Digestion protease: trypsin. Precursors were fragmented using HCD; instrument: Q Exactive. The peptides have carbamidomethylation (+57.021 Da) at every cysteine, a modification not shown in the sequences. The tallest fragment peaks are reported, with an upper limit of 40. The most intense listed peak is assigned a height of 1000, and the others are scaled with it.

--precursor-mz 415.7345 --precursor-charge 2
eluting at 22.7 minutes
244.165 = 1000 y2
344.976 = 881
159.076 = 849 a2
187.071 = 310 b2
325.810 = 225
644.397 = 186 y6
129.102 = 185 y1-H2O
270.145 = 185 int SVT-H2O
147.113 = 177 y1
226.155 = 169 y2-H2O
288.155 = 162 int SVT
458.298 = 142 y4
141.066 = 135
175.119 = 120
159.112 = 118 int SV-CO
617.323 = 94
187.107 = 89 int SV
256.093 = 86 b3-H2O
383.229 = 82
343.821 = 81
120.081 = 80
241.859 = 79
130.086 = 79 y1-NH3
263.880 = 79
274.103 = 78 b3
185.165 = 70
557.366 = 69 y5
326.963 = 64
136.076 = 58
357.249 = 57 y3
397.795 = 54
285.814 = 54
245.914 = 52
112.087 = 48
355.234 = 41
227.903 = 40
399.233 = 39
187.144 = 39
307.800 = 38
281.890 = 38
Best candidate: DASVTIPK 0.99
Mods: none | Formula: C36H63N9O13 | Calculated mass: 829.4545 Da | Mass error: -0.1 ppm | Share of listed intensity explained: 61% | Backbone bonds with an ion: 6 of 7 | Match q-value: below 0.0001 | Observed mass: 829.454 Da